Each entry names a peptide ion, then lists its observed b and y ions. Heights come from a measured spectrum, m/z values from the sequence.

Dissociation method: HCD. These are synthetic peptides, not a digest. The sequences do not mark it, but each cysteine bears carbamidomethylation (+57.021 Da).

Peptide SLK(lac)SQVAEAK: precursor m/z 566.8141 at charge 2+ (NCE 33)
147.113 (365) y1+,
201.123 (176) b2+,
218.150 (287) y2+,
347.193 (102) y3+,
401.239 (259) b3+,
418.230 (254) y4+,
458.243 (67) b8++,
466.756 (181) y8++,
488.271 (12) b4+,
517.298 (150) y5+,
645.357 (145) y6+,
732.389 (1000) y7+,
915.478 (27) b8+,
932.505 (718) y8+

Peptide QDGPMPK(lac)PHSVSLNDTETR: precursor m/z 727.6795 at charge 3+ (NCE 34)
175.119 (403) y1+,
244.093 (240) b2+,
276.167 (255) y2+,
506.257 (314) y4+,
629.805 (251) y11++,
678.331 (540) y12++,
735.327 (191) y6+,
778.389 (81) y13++,
826.916 (685) y14++,
848.411 (122) y7+,
892.436 (142) y15++,
935.443 (509) y8+,
969.473 (279) y17++,
1026.986 (74) y18++,
1034.511 (225) y9+,
1121.543 (673) y10+,
1258.602 (133) y11+,
1355.655 (1000) y12+,
1652.824 (80) y14+

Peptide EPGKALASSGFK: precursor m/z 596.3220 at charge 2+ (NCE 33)
147.113 (73) y1+,
227.103 (6) b2+,
284.124 (515) b3+,
294.181 (4) y2+,
351.203 (213) y3+,
355.198 (3) y7++,
412.219 (25) b4+,
438.235 (2) y4+,
483.256 (38) b5+,
596.340 (1000) b6+,
1062.594 (2) y11+

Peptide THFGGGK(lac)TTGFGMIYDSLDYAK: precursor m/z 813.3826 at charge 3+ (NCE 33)
147.113 (76) y1+,
218.150 (111) y2+,
239.114 (303) b2+,
381.213 (226) y3+,
386.182 (92) b3+,
429.709 (20) b8++,
443.204 (35) b4+,
496.240 (196) y4+,
500.225 (35) b5+,
508.743 (32) b10++,
557.247 (52) b6+,
582.278 (18) b11++,
609.324 (83) y5+,
610.788 (65) b12++,
676.309 (18) b13++,
696.356 (348) y6+,
757.363 (253) b7+,
811.383 (423) y7+,
814.382 (33) b15++,
841.393 (41) y15++,
858.410 (115) b8+,
941.451 (78) y16++,
959.458 (75) b9+,
974.447 (1000) y8+,
998.472 (95) y18++,
1016.480 (221) b10+,
1087.531 (366) y9+,
1163.548 (98) b11+,
1218.571 (121) y10+,
1220.569 (371) b12+,
1275.593 (315) y11+,
1351.610 (241) b13+,
1422.661 (57) y12+,
1464.694 (35) b14+,
1479.682 (64) y13+,
1580.730 (30) y14+

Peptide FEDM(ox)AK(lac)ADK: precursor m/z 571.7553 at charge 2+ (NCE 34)
147.113 (280) y1+,
262.140 (234) y2+,
277.118 (412) b2+,
333.177 (426) y3+,
376.186 (32) y6++,
392.145 (196) b3+,
433.700 (21) y7++,
533.293 (377) y4+,
539.181 (46) b4+,
604.330 (500) y5+,
610.218 (23) b5+,
751.365 (237) y6+,
866.392 (1000) y7+,
881.371 (74) b7+,
995.435 (402) y8+